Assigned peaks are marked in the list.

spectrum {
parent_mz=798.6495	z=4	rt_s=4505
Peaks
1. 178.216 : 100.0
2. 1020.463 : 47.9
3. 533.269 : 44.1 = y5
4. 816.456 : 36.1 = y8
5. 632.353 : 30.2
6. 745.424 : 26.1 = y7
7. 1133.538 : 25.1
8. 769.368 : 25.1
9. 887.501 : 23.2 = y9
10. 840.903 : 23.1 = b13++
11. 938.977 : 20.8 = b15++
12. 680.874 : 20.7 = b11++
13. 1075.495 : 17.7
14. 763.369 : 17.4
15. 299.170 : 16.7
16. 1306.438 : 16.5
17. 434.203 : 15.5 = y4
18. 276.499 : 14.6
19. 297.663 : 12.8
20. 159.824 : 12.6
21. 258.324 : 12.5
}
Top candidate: VTK[GG]TVRPFSMVC[Carbamidomethyl]C[Carbamidomethyl]PVNENAAALVVSDGR (confidence 0.90)
Modifications: a diglycine remnant of ubiquitin on K3, carbamidomethylation on C12 and carbamidomethylation on C13
Chemical formula: C134H223N41O43S3
Monoisotopic mass: 3190.5686 Da
Matched intensity: 38%
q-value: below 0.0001
Protein's organism: Homo sapiens
Measured neutral mass: 3190.569 Da
Order taken from the database: V1-V11, P14-V15, N16-A19, L22-V23, S25-R28

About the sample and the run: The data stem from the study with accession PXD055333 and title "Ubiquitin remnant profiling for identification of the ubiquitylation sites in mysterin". The biological material was derived from Homo sapiens. Experimental condition: strain: HEK293T; material: cells; extract: K-ε-GG ubiquitin remnant peptide enrichment. Protein cleavage by trypsin. These are HCD spectra acquired on Orbitrap Fusion Lumos.